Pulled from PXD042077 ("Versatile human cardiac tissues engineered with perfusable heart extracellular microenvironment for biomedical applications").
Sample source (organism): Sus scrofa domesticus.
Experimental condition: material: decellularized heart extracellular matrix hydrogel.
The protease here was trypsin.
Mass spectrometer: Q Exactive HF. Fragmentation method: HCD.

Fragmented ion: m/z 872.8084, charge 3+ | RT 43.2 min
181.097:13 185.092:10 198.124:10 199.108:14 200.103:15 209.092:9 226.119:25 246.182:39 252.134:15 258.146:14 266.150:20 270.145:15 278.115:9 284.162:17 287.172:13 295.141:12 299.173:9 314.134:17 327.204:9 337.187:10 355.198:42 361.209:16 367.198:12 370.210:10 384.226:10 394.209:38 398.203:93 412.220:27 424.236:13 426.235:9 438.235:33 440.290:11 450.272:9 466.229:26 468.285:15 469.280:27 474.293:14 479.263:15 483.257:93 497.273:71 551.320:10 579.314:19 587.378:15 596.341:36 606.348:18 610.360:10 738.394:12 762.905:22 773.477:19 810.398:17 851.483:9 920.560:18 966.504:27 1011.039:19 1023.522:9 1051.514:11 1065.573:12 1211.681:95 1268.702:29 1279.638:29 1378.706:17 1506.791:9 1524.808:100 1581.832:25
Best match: (cam)-APSVALPTAQVPTDPGHFSVLLDVK
Confidence: 60%
Alternatives: none found
Peak identities: 1524.808 y14 | 1211.681 y11 | 483.257 b5 | 398.203 int. PTAQ | 497.273 int. PTAQV | 355.198 int. PSVA | 246.182 y2 | 394.209 b4-18 | 596.341 b6 | 412.220 b4 | 226.119 b2 | 762.905 y14^2 | 266.150 int. PSV-18 | 1011.039 y19^2 | 773.477 y7 | 606.348 y11^2 | 284.162 int. PSV | 314.134 int. PTD | 361.209 y3 | 587.378 y5 | 270.145 int. PTA | 468.285 int. PSVAL | 252.134 int. PTA-18 | 200.103 int. AQ | 258.146 int. SVA | 199.108 int. PT | 474.293 y4 | 181.097 int. PT-18 | 295.141 b3-18 | 384.226 a4 | 198.124 a2 | 185.092 int. PS | 1506.791 y14-18 | 299.173 int. AQV | 426.235 int. QVPT